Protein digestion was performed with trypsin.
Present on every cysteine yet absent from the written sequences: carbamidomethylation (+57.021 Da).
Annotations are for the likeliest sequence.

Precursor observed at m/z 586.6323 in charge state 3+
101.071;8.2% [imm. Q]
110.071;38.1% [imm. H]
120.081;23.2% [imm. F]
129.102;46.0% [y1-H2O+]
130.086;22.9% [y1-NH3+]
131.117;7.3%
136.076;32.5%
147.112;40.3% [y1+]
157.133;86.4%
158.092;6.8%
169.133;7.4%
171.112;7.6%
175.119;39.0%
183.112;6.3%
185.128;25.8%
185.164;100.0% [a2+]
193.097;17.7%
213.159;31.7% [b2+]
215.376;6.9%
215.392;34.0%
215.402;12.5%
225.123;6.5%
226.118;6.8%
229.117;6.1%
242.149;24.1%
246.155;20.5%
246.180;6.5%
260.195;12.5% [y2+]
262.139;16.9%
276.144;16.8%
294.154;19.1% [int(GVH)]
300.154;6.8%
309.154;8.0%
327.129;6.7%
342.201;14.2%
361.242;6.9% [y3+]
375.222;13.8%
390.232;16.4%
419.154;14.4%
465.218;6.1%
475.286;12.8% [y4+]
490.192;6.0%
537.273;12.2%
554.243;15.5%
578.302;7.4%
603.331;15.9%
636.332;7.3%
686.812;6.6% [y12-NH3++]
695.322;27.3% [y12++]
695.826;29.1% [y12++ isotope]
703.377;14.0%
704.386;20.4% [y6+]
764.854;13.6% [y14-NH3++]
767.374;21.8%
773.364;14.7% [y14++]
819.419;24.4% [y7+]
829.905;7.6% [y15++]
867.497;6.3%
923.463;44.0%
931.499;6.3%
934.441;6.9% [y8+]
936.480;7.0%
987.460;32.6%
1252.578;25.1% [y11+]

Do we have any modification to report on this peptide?
No modifications to list.

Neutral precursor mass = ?
By the relation M = (m/z − 1.00728) × 3, M is 1756.875 Da.

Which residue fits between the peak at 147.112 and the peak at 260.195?
The residue matching the gap of 113.083 is leucine or isoleucine (L/I), residue mass 113.084.

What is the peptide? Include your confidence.
VIGVHGNFDDTQNTLK [0.99]

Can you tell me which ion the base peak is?
The annotation at m/z 185.164 is a2+, which stands for the first 2 residues (VI), charge 1+, minus CO.